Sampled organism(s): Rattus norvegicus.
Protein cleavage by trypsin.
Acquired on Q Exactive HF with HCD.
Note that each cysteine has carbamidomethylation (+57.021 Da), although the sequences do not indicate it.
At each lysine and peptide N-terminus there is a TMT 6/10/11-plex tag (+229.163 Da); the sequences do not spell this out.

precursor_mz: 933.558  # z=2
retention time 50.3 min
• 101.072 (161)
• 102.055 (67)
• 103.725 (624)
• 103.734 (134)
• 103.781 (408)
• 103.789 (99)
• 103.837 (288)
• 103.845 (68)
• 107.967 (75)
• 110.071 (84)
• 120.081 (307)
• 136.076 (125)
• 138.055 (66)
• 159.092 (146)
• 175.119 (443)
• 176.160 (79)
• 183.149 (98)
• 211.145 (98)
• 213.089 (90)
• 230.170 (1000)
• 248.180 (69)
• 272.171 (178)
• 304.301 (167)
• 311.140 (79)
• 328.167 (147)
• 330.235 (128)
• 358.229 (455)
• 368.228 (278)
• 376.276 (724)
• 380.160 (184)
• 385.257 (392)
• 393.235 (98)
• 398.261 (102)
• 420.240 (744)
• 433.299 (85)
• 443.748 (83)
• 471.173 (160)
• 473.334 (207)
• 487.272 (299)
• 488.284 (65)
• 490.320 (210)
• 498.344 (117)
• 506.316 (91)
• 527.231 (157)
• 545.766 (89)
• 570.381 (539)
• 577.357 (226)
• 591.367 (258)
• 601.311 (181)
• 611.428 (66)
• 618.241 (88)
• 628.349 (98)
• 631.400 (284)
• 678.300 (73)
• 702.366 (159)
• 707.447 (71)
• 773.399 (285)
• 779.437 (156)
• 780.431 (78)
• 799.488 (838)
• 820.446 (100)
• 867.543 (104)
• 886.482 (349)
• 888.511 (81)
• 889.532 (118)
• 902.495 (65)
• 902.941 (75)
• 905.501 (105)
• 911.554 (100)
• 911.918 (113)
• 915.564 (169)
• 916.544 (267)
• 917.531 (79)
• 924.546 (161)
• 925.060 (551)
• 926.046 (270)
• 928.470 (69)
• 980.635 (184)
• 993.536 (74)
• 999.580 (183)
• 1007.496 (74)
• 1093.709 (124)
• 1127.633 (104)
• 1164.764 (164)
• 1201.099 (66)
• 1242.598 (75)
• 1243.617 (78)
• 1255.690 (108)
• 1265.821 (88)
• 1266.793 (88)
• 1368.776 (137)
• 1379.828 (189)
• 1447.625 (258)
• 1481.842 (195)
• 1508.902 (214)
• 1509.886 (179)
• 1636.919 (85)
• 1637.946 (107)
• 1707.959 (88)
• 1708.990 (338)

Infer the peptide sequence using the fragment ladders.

The precursor m/z of 933.558 at charge 2+ translates to a neutral mass of 1865.101 Da.

y series, C-terminal residue first, counted from water plus a proton (19.018):
y1 175.119: +156.101 = R
y3 385.257: +210.138 = possibly L/I + P (order not shown)
y4 498.344: +113.087 = L/I
y5 611.428: +113.084 = L/I
y7 867.543: +256.115 = tentatively Q + Q
y8 980.635: +113.092 = L/I
y9 1093.709: +113.074 = L/I
y10 1164.764: +71.055 = A
y(n) 1508.902: +344.138 = a stretch that the mass alone does not identify
Between the last y ion and the whole peptide (MH+): 357.21 = Q with the terminal +229.16

b series, N-terminal end first, starting from the mass of a proton (1.007):
b1 358.229: +357.222 = Q with the terminal +229.16
b2 487.272: +129.043 = E
b3 601.311: +114.039 = N
b4 702.366: +101.055 = T
b5 773.399: +71.033 = A
b6 886.482: +113.083 = L/I
b7 999.580: +113.098 = L/I
b8 1127.633: +128.053 = Q
b9 1255.690: +128.057 = Q
b10 1368.776: +113.086 = L/I
b11 1481.842: +113.066 = L/I
Difference between MH+ less water and the last b ion: 366.26 = a stretch that the mass alone does not identify

Putting the steps together: QENTALLQQLL<210.138>R. This is not a full sequence. Read L as L or I.

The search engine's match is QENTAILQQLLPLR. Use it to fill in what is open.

PL accounts for the 210.138 gap (calc. 210.137).
Peptide mass: 1865.094 Da (calculated).

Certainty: very high, 99%
Peak assignments: 175.119 = y1 +R, 385.257 = y3 +PL, 498.344 = y4 +L, 611.428 = y5 +L, 867.543 = y7 +QQ, 980.635 = y8 +L, 1093.709 = y9 +I, 1164.764 = y10 +A, 1379.828 = y12 +NT, 1508.902 = y13 +E, 358.229 = b1 +Q, 487.272 = b2 +E, 601.311 = b3 +N, 702.366 = b4 +T, 773.399 = b5 +A, 886.482 = b6 +I, 999.580 = b7 +L, 1127.633 = b8 +Q, 1255.690 = b9 +Q, 1368.776 = b10 +L, 1481.842 = b11 +L, 368.228 = y3-NH3, 330.235 = a1, 924.546 = p-H2O 2+, 101.072 = imm. Q, 102.055 = imm. E, 230.170 = whole tag